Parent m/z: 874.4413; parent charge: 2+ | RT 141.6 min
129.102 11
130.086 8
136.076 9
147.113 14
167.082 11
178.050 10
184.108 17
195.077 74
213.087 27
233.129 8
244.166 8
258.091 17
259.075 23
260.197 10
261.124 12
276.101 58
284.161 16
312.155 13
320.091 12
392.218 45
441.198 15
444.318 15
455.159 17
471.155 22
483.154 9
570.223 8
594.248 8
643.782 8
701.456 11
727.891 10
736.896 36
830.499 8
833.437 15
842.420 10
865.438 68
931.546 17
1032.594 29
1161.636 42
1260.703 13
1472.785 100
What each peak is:
mz,ion
129.102,y1-18
130.086,y1-17
147.113,y1
213.087,int PD
258.091,b2-18
259.075,b2-17
260.197,y2
276.101,b2
312.155,int PDV
441.198,int PDVE
444.318,y4
471.155,b4-17
570.223,b5-17
701.456,y7
727.891,y14-18(2+)
736.896,y14(2+)
830.499,y8
865.438,precursor-18(2+)
931.546,y9
1032.594,y10
1161.636,y11
1260.703,y12
1472.785,y14
Putative peptide: QM(+15.99)PDVETTESAVALIK, almost certain, 99%
Modifications: oxidation on M2
Molecular formula: C74H126N18O28S
Calculated monoisotopic mass: 1746.8710 Da
Precursor mass error: -1.7 ppm
Bond coverage: 10 of 15
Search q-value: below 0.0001

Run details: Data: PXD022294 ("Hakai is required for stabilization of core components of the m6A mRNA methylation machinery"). Sample source (organism): Drosophila melanogaster. Experimental condition: strain: S2R+; material: cells; genotype: control knockdown (lacZ dsRNA). Enzymatic digestion was performed using trypsin. The instrument was Q Exactive Plus, and the fragmentation method was HCD.